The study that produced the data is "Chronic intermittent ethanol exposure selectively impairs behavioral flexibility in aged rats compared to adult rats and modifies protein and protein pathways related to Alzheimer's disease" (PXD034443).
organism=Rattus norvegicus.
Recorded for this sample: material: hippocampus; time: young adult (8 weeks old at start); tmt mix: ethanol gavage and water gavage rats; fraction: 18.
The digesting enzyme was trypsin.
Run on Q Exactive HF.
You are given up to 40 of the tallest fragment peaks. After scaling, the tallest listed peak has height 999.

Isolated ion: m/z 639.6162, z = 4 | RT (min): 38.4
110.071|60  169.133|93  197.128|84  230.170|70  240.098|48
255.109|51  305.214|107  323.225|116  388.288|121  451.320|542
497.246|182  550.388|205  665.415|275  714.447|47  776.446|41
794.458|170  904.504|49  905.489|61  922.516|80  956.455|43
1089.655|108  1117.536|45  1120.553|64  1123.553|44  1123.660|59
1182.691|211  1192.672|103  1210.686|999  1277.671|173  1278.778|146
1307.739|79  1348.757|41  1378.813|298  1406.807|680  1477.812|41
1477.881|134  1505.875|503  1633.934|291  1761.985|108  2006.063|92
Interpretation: DRPQPPSK(+304.21)PVVQQEDVK(+304.21), 99%
Modified residues: a TMTpro tag on K8 and a TMTpro tag on K17 | Precursor error: -0.3 ppm | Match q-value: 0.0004 | Source protein: Sidekick cell adhesion molecule 2 (Sdk2, A0A0G2K999) | Species: Rattus norvegicus
Explained peaks: b8 = 1210.69 | b10 = 1406.81 | y1 = 451.32 | b11 = 1505.88 | a10 = 1378.81 | b12 = 1633.93 | y3 = 665.42 | a8 = 1182.69 | y2 = 550.39 | b4 = 497.25 | y4 = 794.46 | a11 = 1477.88 | b13 = 1761.99 | tag ion = 305.21 | b8-H2O = 1192.67 | internal PV-CO = 169.13 | b15 = 2006.06 | internal PV = 197.13 | y5 = 922.52 | b9 = 1307.74 | y5-NH3 = 905.49 | b2-NH3 = 255.11 | y5-H2O = 904.50 | internal PPSK(+304.21) = 714.45 | y4-H2O = 776.45